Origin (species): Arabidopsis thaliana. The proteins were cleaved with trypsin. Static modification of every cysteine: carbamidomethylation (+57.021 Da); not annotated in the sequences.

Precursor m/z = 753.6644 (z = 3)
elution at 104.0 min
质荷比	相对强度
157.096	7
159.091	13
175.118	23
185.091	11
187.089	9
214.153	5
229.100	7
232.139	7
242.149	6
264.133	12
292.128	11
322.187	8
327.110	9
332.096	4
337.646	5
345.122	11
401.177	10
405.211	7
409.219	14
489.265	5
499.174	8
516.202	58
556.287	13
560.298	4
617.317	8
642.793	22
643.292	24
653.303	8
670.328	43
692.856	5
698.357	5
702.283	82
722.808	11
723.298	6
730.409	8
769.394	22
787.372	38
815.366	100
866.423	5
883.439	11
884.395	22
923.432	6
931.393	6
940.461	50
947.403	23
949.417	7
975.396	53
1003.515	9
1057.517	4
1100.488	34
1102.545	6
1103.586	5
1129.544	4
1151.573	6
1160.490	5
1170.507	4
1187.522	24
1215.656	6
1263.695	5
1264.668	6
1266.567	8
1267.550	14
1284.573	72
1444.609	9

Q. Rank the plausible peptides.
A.
1) REDDWICPSCGNVNFSFR 0.99

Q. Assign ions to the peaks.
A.
157.096 int PS-CO
159.091 Imm-W
175.118 y1
185.091 int PS
322.187 y2
327.110 int CPS-H2O
345.122 int CPS
401.177 b3
409.219 y3
499.174 b4-NH3
516.202 b4
556.287 y4
642.793 y11 2+
643.292 y11 2+ 13C
653.303 y5-NH3
670.328 y5
702.283 b5
722.808 y12 2+
769.394 y6
787.372 a6
815.366 b6
883.439 y7
923.432 y8-NH3
940.461 y8
947.403 a7
975.396 b7
1100.488 y9
1170.507 y10-NH3
1187.522 y10
1266.567 y11-H2O
1267.550 y11-NH3
1284.573 y11
1444.609 y12

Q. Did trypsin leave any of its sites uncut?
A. The missed-cleavage count is 1, with no cut after R1.

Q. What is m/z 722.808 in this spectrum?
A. The signal at m/z 722.808 corresponds to y12 2+, namely the last 12 residues (CPSCGNVNFSFR), charge 2+.

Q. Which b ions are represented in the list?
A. b3, b4, b5, b6 and b7.

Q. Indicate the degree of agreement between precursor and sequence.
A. The calculated m/z is 753.6617, so the error is +3.6 ppm.